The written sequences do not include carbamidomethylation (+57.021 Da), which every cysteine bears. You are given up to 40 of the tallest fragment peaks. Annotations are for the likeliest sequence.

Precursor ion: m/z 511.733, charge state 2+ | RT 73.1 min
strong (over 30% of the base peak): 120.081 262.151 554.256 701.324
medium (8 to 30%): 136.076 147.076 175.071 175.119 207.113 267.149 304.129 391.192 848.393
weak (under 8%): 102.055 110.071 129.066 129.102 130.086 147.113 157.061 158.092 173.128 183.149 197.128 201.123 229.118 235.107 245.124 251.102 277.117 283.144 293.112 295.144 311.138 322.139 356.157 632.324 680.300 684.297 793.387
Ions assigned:
Imm-E	102.055
Imm-F	120.081
Imm-Y	136.076
a2	147.076
b2-18	157.061
y1-17	158.092
b2	175.071
y1	175.119
internal SF-28	207.113
internal SF	235.107
y2-17	245.124
y2	262.151
internal FF-28	267.149
internal FY-28	283.144
internal YE	293.112
internal FF	295.144
b3-18	304.129
internal FY	311.138
b3	322.139
y3	391.192
y4	554.256
y5-17	684.297
y5	701.324
y6	848.393
Possible peptides: {"SSFFYESR": "99%"}
Mods: none | Elemental formula: C47H63N11O15 | Backbone bonds with an ion: 6 of 7 | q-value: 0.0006 | Stretches of unproven order: none

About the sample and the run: Recorded for this sample: organism: microbial mat metagenome (Epsilon- and Gammaproteobacteria); material: filamentous microbial biofilm; setting: shallow-water marine gas vent, about 3 m depth; extract: total protein, Laemmli buffer and urea, in-gel trypsin digest; method: label-free nanoLC-MS/MS, C18, Q Exactive HF, data-dependent acquisition. The enzyme used for digestion was trypsin.